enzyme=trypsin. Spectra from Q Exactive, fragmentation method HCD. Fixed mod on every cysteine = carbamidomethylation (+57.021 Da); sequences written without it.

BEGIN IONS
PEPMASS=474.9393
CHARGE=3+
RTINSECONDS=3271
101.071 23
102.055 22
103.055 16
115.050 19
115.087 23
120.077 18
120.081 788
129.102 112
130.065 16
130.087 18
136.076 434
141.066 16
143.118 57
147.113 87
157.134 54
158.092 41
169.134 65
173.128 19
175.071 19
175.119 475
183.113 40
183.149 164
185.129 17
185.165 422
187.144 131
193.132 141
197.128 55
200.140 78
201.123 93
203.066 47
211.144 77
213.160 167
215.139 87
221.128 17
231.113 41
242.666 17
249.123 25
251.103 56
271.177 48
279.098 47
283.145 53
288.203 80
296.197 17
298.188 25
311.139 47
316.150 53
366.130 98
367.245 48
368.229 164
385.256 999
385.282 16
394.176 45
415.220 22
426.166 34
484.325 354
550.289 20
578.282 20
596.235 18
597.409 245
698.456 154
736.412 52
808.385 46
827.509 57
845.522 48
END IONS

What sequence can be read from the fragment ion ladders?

The precursor ion (m/z 474.9393, charge 3+) has a neutral mass of 1421.796 Da.

Beginning at water plus a proton (19.018), read the y ions from the C-terminus:
y1 175.119: +156.101 = R
y2 288.203: +113.084 = L/I
y3 385.256: +97.053 = P
y4 484.325: +99.069 = V
y5 597.409: +113.084 = L/I
y6 698.456: +101.047 = T
y7 845.522: +147.066 = F
Step from the final y ion to the whole peptide (MH+): 577.28 = an open gap

b series | from N-terminus | start H+ (1.007):
b2 213.160: +212.153 = possibly L/I + V
b4 415.220: +202.060 = possibly A + M, or D + S
b5 578.282: +163.062 = Y

The steps fix [gap 212.153][gap 202.060]YFTLVPLR, where a mass stands for residues that they leave open. Read L as L or I.

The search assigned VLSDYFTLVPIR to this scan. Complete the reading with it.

Gap 212.153 -> VL (212.152)
Gap 202.060 -> SD (202.059)
The peptide's calculated mass is 1421.792 Da.

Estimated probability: 0.99
Marked peaks: 120.08 is imm. F, 136.08 is imm. Y, 158.09 is y1-NH3, 169.13 is VP-CO internal, 173.13 is LS-CO internal, 175.07 is SD-CO internal, 175.12 is y1, 183.11 is LS-H2O internal, 183.15 is PI-CO internal, 185.17 is a2, 187.14 is TL-CO internal, 193.13 is y3++, 197.13 is VP internal, 201.12 is LS internal, 203.07 is SD internal, 211.14 is PI internal, 213.16 is b2, 215.14 is TL internal, 221.13 is FT-CO internal, 231.11 is FT-H2O internal, 242.67 is y4++, 249.12 is FT internal, 251.10 is DY-CO internal, 271.18 is y2-NH3, 279.10 is DY internal, 283.15 is YF-CO internal, 288.20 is y2, 311.14 is YF internal, 316.15 is LSD internal, 366.13 is SDY internal, 367.25 is y3-H2O, 368.23 is y3-NH3, 385.26 is y3, 415.22 is b4, 426.17 is DYF internal, 484.33 is y4, 550.29 is a5, 578.28 is b5, 597.41 is y5, 698.46 is y6, 808.39 is b7-H2O, 827.51 is y7-H2O, 845.52 is y7